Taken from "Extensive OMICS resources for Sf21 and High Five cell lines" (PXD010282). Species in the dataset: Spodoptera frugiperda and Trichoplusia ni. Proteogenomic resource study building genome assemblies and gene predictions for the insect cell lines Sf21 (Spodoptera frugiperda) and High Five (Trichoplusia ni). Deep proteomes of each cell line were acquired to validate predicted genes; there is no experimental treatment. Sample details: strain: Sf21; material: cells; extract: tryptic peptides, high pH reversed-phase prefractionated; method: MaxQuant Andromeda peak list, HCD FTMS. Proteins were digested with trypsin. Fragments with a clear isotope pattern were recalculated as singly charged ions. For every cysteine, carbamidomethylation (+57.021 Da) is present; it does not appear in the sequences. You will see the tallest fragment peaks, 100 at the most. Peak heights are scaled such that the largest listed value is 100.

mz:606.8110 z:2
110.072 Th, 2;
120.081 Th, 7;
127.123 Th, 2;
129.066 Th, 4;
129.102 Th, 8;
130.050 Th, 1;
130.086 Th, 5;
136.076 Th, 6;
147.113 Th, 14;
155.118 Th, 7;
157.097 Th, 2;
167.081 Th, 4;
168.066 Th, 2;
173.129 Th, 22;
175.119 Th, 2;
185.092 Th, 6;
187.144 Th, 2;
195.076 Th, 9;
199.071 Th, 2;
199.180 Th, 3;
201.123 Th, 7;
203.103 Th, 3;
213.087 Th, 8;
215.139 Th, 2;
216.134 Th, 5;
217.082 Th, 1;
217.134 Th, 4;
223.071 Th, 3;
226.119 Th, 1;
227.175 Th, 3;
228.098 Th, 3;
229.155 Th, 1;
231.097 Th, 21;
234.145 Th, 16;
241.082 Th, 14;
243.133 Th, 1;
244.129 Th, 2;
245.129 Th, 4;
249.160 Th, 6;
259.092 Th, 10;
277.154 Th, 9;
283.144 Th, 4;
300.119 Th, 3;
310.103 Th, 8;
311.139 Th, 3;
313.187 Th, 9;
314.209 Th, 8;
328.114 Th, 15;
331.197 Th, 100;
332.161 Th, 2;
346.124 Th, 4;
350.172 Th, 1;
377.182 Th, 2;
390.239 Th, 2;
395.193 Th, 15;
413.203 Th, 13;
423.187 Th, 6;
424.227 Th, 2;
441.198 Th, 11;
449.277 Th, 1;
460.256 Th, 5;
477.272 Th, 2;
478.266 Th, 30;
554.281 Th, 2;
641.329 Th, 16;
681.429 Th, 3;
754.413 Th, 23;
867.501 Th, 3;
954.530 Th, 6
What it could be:
- EESILYFPSK, very strong, 99%
PTMs: none | Formula: C57H85N11O18 | Calculated monoisotopic mass: 1211.6074 Da | Precursor error: +0.0 ppm | Share of listed intensity explained: 80% | Cleavages seen: 8 of 9 | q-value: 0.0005
Assigned peaks: {"147.113": "y1", "234.145": "y2", "331.197": "y3", "478.266": "y4", "641.329": "y5", "754.413": "y6", "867.501": "y7", "954.530": "y8", "259.092": "b2", "346.124": "b3", "129.102": "y1-H2O", "130.086": "y1-NH3", "216.134": "y2-H2O", "313.187": "y3-H2O", "460.256": "y4-H2O", "241.082": "b2-H2O", "328.114": "b3-H2O", "441.198": "b4-H2O", "554.281": "b5-H2O", "231.097": "a2", "157.097": "internal PS-CO", "167.081": "internal PS-H2O", "173.129": "internal SI-CO", "185.092": "internal PS", "199.071": "internal ES-H2O", "199.180": "internal IL-CO", "201.123": "internal SI", "217.082": "internal ES", "217.134": "internal FP-CO", "227.175": "internal IL", "245.129": "internal FP", "249.160": "internal LY-CO", "277.154": "internal LY", "283.144": "internal YF-CO", "311.139": "internal YF", "314.209": "internal SIL", "332.161": "internal FPS", "390.239": "internal ILY", "424.227": "internal LYF", "477.272": "internal SILY", "120.081": "F immonium", "136.076": "Y immonium"}